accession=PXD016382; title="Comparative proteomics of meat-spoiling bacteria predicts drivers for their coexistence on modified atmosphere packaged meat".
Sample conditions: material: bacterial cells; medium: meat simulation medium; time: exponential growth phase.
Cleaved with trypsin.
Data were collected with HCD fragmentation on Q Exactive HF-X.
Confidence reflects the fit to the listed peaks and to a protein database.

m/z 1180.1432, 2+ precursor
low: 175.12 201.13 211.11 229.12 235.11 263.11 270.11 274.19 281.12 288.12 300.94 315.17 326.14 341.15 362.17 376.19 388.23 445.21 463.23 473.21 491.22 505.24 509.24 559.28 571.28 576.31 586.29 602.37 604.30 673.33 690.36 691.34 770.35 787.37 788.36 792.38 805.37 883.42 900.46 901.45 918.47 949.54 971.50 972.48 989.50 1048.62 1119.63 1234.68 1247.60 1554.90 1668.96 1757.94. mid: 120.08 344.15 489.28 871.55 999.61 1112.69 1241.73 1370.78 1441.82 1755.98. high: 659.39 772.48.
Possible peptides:
- EVDFLSNLAEELQVIGLTNVR | very high
Modified residues: none
Theoretical neutral mass: 2358.2431 Da
Error: +12.2 ppm
Matched intensity: 85%
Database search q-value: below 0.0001
From protein: Peptidase T (pepT, A0AB35FZT8)
Position in protein: 36-56
Protein's organism: Leuconostoc gelidum
Observed mass: 2358.272 Da
Peak annotations: 120.08 (immonium F), 175.12 (y1), 201.13 (a2), 211.11 (b2-18), 229.12 (b2), 235.11 (internal-DF-28), 263.11 (internal-DF), 274.19 (y2), 315.17 (internal-LSN), 326.14 (b3-18), 344.15 (b3), 362.17 (internal-VDF), 376.19 (internal-DFL), 388.23 (y3), 463.23 (a4), 473.21 (b4-18), 489.28 (y4), 491.22 (b4), 576.31 (a5), 586.29 (b5-18), 602.37 (y5), 604.30 (b5), 659.39 (y6), 673.33 (b6-18), 691.34 (b6), 772.48 (y7), 787.37 (b7-18), 788.36 (b7-17), 871.55 (y8), 900.46 (b8-18), 918.47 (b8), 971.50 (b9-18), 972.48 (b9-17), 989.50 (b9), 999.61 (y9), 1112.69 (y10), 1241.73 (y11), 1247.60 (b11), 1370.78 (y12), 1441.82 (y13), 1554.90 (y14), 1668.96 (y15), 1755.98 (y16)